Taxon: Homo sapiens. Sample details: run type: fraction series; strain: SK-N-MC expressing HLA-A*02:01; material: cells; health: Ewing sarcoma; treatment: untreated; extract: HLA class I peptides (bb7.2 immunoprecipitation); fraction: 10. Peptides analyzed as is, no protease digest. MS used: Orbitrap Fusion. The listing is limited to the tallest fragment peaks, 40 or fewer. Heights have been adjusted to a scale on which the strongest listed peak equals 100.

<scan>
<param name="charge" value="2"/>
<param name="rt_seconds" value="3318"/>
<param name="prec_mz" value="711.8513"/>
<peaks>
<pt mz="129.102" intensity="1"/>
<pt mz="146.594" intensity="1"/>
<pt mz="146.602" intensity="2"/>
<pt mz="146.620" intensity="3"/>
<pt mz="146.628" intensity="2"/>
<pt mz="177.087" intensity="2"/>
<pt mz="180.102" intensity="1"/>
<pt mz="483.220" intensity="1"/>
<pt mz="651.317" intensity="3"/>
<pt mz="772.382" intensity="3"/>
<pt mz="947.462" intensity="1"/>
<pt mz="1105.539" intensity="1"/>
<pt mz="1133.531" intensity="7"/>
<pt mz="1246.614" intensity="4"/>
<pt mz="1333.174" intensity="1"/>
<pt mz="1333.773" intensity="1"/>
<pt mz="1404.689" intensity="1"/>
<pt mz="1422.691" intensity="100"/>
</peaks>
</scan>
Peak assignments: 177.087 [y2 +SA] | 772.382 [y9] | 651.317 [b5] | 947.462 [b9] | 1133.531 [b11 +GE] | 1246.614 [b12 +I] | 1105.539 [a11] | 1422.691 [parent]
Proposed peptides:
* LM(+15.99)KDFPGAAGEISA [highly likely, 90%]
PTMs: oxidation on M2
Calculated mass: 1421.6861 Da
Precursor mass error: +1.4 ppm
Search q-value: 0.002
Protein: Band 4.1-like protein 2 (EPB41L2, O43491)
Observed mass: 1421.688 Da
Residues whose order the peaks leave open: L1-F5, P6-A9, G10-E11, S13-A14